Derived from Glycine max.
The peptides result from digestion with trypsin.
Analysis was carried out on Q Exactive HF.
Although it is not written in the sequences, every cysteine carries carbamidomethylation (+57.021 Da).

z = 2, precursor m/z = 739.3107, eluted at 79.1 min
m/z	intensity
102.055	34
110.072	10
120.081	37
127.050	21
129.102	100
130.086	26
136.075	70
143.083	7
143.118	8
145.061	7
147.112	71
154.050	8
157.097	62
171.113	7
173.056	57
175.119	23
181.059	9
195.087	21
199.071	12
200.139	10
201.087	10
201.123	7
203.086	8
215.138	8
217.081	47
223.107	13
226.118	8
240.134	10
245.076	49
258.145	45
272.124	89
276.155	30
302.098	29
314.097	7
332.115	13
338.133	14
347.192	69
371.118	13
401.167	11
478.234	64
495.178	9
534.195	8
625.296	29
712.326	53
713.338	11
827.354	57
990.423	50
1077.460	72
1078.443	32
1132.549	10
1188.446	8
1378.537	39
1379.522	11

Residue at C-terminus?
The residue is lysine (K).

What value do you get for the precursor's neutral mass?
Take the m/z, subtract 1.00728, multiply what remains by 2, and you get 1476.607 Da.

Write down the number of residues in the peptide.
It has 13 residues.

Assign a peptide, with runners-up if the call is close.
VGDESYDSFMAEK
Probability: 99%

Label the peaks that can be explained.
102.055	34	immonium E
110.072	10	?
120.081	37	immonium F
127.050	21	?
129.102	100	a2
130.086	26	y1-NH3
136.075	70	immonium Y
143.083	7	?
143.118	8	?
145.061	7	int. GD-CO
147.112	71	y1
154.050	8	?
157.097	62	b2
171.113	7	?
173.056	57	int. GD
175.119	23	?
181.059	9	?
195.087	21	?
199.071	12	int. ES-H2O
200.139	10	?
201.087	10	int. AE
201.123	7	?
203.086	8	int. MA
215.138	8	?
217.081	47	int. ES
223.107	13	?
226.118	8	?
240.134	10	?
245.076	49	int. DE
258.145	45	y2-H2O
272.124	89	b3
276.155	30	y2
302.098	29	int. GDE
314.097	7	?
332.115	13	?
338.133	14	?
347.192	69	y3
371.118	13	?
401.167	11	b4
478.234	64	y4
495.178	9	?
534.195	8	?
625.296	29	y5
712.326	53	y6
713.338	11	?
827.354	57	y7
990.423	50	y8
1077.460	72	y9
1078.443	32	?
1132.549	10	?
1188.446	8	?
1378.537	39	y12
1379.522	11	?

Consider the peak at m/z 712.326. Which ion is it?
m/z 712.326 is assigned as y6, that is, the last 6 residues (SFMAEK), charge 1+.

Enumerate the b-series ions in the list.
b2, b3 and b4.